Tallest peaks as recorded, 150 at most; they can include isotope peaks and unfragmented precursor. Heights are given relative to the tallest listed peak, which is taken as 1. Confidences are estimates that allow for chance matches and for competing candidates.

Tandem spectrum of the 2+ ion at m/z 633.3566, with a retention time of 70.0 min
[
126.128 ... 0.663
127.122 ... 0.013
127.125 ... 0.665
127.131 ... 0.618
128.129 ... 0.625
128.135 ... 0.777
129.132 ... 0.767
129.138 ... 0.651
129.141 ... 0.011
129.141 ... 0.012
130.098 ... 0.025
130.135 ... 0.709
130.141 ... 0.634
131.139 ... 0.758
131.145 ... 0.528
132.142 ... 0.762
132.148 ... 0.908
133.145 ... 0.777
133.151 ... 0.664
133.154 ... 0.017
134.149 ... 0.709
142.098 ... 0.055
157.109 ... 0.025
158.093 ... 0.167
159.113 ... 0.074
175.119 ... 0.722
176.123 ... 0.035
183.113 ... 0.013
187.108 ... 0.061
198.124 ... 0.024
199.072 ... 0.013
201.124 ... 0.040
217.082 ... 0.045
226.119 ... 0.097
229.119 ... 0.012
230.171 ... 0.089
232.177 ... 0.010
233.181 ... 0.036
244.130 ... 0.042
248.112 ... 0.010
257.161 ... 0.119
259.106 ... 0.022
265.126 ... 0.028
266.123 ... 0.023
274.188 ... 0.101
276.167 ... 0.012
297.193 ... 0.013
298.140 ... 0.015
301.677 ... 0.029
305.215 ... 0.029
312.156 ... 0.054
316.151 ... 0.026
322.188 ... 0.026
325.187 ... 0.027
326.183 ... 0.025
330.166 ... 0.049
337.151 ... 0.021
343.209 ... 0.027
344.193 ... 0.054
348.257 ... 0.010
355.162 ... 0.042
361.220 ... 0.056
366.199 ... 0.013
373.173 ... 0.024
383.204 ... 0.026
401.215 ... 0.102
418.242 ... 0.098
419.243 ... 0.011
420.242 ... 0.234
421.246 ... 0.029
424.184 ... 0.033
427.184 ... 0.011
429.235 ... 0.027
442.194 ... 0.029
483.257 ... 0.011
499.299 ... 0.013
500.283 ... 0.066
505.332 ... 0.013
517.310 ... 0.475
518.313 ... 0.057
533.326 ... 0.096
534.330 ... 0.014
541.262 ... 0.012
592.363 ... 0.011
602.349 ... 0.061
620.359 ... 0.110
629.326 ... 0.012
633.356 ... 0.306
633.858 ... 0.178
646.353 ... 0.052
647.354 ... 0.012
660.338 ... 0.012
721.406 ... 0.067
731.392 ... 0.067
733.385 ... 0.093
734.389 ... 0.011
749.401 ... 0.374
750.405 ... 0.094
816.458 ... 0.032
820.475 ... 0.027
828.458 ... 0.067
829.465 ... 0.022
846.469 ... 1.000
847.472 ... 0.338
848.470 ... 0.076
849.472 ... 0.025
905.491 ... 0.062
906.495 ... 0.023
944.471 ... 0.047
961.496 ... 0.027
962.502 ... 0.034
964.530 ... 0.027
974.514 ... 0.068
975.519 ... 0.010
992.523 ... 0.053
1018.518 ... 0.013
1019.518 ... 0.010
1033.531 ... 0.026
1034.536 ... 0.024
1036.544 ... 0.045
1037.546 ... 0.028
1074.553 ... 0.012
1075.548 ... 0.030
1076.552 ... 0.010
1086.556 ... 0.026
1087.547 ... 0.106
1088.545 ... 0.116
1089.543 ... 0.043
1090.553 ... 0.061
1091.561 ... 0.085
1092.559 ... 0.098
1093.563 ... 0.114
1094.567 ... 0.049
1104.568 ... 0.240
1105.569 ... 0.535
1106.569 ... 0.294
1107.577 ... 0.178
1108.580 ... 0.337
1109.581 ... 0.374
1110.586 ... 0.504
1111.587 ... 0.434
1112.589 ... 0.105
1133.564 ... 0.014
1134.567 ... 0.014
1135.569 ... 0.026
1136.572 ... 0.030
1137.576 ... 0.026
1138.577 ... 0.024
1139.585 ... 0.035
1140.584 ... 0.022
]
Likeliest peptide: [TMTpro]-DLSEVGSVR (0.99)
PTMs: a TMTpro tag on the N-terminus; Elemental formula: C47[13C]7H93N13[15N]2O19; Precursor mass error: +3.1 ppm; Explained intensity: 78%; Cleavages seen: 8 of 8; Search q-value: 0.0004; Order taken from the database: none
Annotation: 126.128 = tag reporter, 127.122 = tag reporter, 127.125 = tag reporter, 127.131 = tag reporter, 128.129 = tag reporter, 128.135 = tag reporter, 129.132 = tag reporter, 129.138 = tag reporter, 129.141 = tag reporter, 129.141 = tag reporter, 130.135 = tag reporter, 130.141 = tag reporter, 131.139 = tag reporter, 131.145 = tag reporter, 132.142 = tag reporter, 132.148 = tag reporter, 133.145 = tag reporter, 133.151 = tag reporter, 133.154 = tag reporter, 134.149 = tag reporter, 157.109 = y(1)-H2O, 158.093 = y(1)-NH3, 159.113 = internal SV-CO, 175.119 = y(1), 176.123 = y(1) isotope, 183.113 = internal LS-H2O, 187.108 = internal SV, 199.072 = internal SE-H2O, 201.124 = internal LS, 217.082 = internal SE, 226.119 = internal VGS-H2O, 229.119 = internal EV, 244.130 = internal VGS, 257.161 = y(2)-NH3, 274.188 = y(2), 298.140 = internal SEV-H2O, 305.215 = intact tag, 312.156 = internal LSE-H2O, 316.151 = internal SEV, 330.166 = internal LSE, 343.209 = y(3)-H2O, 344.193 = y(3)-NH3, 361.220 = y(3), 373.173 = internal SEVG, 401.215 = y(4)-NH3, 418.242 = y(4), 419.243 = y(4) isotope, 420.242 = b(1), 421.246 = b(1) isotope, 429.235 = internal LSEV, 499.299 = y(5)-H2O, 500.283 = y(5)-NH3, 505.332 = a(2), 517.310 = y(5), 518.313 = y(5) isotope, 533.326 = b(2), 534.330 = b(2) isotope, 592.363 = a(3), 602.349 = b(3)-H2O, 620.359 = b(3), 629.326 = y(6)-NH3, 633.356 = prec++, 633.858 = prec++ isotope, 646.353 = y(6), 647.354 = y(6) isotope, 721.406 = a(4), 731.392 = b(4)-H2O, 733.385 = y(7), 734.389 = y(7) isotope, 749.401 = b(4), 750.405 = b(4) isotope, 828.458 = y(8)-H2O, 829.465 = y(8)-H2O isotope, 846.469 = y(8), 847.472 = y(8) isotope, 848.470 = y(8) 2nd isotope, 849.472 = y(8) 3rd isotope, 905.491 = b(6), 906.495 = b(6) isotope, 964.530 = a(7), 974.514 = b(7)-H2O, 975.519 = b(7)-H2O isotope, 992.523 = b(7)

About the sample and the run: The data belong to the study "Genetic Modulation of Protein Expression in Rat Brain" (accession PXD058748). Origin (species): Rattus norvegicus. The sample: material: whole brain. The sample was digested using trypsin. Tandem mass spectra were obtained on Orbitrap Fusion by means of HCD fragmentation.